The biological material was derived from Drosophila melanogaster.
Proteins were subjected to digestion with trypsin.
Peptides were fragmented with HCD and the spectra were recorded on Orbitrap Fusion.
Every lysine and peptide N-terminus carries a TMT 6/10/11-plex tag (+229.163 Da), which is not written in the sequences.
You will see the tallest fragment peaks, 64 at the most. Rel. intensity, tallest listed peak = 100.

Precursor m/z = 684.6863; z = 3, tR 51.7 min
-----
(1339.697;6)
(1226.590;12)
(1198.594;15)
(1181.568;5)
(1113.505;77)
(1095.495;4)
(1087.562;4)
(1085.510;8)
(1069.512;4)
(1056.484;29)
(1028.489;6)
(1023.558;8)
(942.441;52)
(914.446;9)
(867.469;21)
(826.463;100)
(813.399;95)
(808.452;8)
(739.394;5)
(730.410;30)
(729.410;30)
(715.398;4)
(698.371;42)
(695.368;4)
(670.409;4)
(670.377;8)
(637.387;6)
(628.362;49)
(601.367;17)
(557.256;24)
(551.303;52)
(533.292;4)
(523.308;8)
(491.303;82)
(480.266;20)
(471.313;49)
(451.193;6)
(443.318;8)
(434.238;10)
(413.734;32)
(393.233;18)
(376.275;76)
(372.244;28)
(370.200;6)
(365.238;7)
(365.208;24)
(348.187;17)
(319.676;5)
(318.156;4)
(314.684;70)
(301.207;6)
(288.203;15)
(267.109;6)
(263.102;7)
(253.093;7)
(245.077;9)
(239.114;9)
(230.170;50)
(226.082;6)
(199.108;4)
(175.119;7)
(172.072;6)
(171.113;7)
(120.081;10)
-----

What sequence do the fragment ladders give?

For the precursor at m/z 684.6863 in charge state 3+, the neutral mass is 2051.037 Da.

For the y series, read from the C-terminus and start from water plus a proton (19.018):
y1 376.275: +357.257 = K(+229.16)
y2 491.303: +115.028 = D
y3 628.362: +137.059 = H
y4 729.410: +101.048 = T
y5 826.463: +97.053 = P
Whole peptide (MH+) minus the last y ion: 1225.58 = residues not identified by this step

Starting from a proton (1.007), the b series reads from the N-terminus:
b1 393.233: +392.226 = Y with the terminal +229.16
b2 480.266: +87.033 = S
b3 551.303: +71.037 = A
b4 698.371: +147.068 = F
b5 813.399: +115.028 = D
b6 942.441: +129.042 = E
b7 1056.484: +114.043 = N
b8 1113.505: +57.021 = G
b9 1226.590: +113.085 = L/I

Peptide: YSAFDENGLPTHDK | calculated mass: 2051.037 Da. Note that the steps do not separate L from I.

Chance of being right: 99%
Explained peaks:
- y(1), 376.275
- y(2), 491.303
- y(3), 628.362
- y(3)(2+), 314.684
- y(4), 729.410
- y(4)(2+), 365.208
- y(5), 826.463
- y(5)(2+), 413.734
- b(1), 393.233
- b(2), 480.266
- b(3), 551.303
- b(4), 698.371
- b(5), 813.399
- b(6), 942.441
- b(7), 1056.484
- b(8), 1113.505
- b(9), 1226.590
- y(5)-18, 808.452
- b(3)-18, 533.292
- b(8)-18, 1095.495
- a(1), 365.238
- a(3), 523.308
- a(4), 670.377
- a(6), 914.446
- a(7), 1028.489
- a(8), 1085.510
- a(9), 1198.594
- int. GL, 171.113
- int. NG, 172.072
- int. PT, 199.108
- int. TH, 239.114
- int. DE, 245.077
- int. HD, 253.093
- int. FD, 263.102
- int. PTHD, 451.193
- Imm-F, 120.081
- whole tag, 230.170